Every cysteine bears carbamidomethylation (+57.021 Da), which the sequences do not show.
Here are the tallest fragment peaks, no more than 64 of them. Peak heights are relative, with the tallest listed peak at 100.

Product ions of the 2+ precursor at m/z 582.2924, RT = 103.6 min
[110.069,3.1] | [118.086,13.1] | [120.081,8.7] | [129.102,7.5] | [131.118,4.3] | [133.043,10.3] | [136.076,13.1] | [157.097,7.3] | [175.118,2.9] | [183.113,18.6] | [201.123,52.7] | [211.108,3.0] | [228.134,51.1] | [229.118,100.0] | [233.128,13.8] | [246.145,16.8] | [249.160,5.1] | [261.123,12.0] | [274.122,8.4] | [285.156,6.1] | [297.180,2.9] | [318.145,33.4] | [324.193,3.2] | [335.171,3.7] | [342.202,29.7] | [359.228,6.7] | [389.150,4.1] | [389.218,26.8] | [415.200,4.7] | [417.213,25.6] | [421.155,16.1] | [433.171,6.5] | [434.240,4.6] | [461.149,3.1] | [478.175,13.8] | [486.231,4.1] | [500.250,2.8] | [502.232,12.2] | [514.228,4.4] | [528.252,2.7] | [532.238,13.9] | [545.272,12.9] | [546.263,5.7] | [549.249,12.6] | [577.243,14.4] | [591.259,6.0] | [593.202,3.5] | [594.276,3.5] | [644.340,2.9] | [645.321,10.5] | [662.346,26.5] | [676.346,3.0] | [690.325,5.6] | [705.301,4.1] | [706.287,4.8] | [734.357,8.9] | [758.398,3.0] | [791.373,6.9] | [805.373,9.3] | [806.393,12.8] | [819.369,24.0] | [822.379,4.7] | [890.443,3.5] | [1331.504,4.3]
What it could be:
* DLLCPYGVQV | 0.99
Chemical formula: C52H82N12O16S
Matched intensity: 63%
Backbone bonds with an ion: 6 of 9
Peptide ends: one end was not made by the enzyme
Fragment matches: 118.086 y1, 133.043 imm. C(cam), 136.076 imm. Y, 201.123 a2, 211.108 b2-H2O, 228.134 y2-H2O, 229.118 b2, 246.145 y2, 285.156 internal-GVQ, 318.145 internal-PYG, 324.193 b3-H2O, 342.202 b3, 417.213 internal-PYGV, 421.155 internal-CPY, 478.175 internal-CPYG, 502.232 b4, 545.272 internal-PYGVQ, 645.321 y6-NH3, 662.346 y6, 791.373 a7, 819.369 b7, 822.379 y7

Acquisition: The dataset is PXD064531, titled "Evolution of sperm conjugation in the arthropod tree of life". Recorded for this sample: organism: Cuerna striata; material: spermatostyles (pooled from several males); extract: SDS-PAGE gel slice, in-gel tryptic digest; fraction: gel slice 4. Digest: trypsin. Source instrument: Orbitrap Fusion Lumos.